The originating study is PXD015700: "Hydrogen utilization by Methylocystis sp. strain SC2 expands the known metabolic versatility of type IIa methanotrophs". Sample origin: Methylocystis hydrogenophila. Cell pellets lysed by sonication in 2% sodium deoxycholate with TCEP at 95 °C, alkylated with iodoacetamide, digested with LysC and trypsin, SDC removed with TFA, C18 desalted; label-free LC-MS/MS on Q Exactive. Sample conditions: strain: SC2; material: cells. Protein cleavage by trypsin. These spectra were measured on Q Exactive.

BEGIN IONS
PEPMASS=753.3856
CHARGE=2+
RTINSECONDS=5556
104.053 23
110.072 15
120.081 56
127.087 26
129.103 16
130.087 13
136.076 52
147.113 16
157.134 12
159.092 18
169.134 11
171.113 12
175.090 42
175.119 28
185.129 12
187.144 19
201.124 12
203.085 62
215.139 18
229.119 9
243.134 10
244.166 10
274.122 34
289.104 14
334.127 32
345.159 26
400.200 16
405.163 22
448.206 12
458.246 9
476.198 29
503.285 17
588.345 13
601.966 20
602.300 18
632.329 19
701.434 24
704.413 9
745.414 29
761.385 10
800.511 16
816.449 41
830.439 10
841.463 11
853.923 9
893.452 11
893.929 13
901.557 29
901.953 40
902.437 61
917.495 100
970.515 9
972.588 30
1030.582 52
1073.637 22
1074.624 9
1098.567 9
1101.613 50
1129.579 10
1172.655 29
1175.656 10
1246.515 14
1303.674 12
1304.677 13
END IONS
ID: AMMAAITALEEQVK [99%]
Chemical formula: C64H112N16O21S2
Monoisotopic mass: 1504.7629 Da
Bond coverage: 10 of 13
Neutral mass: 1504.757 Da
Order not shown by the fragments: A1-M2, E11-V13
Labelled peaks: Imm-M 104.053, y1-H2O 129.103, y1-NH3 130.087, y1 147.113, int(AI-CO) 157.134, a2 175.090, int(AI) 185.129, int(IT-CO) 187.144, b2 203.085, int(IT) 215.139, int(LE) 243.134, int(MAA) 274.122, b3 334.127, b4 405.163, a5 448.206, b5 476.198, y4 503.285, y5 632.329, y6 745.414, y7 816.449, y8 917.495, y9 1030.582, y10 1101.613, y11 1172.655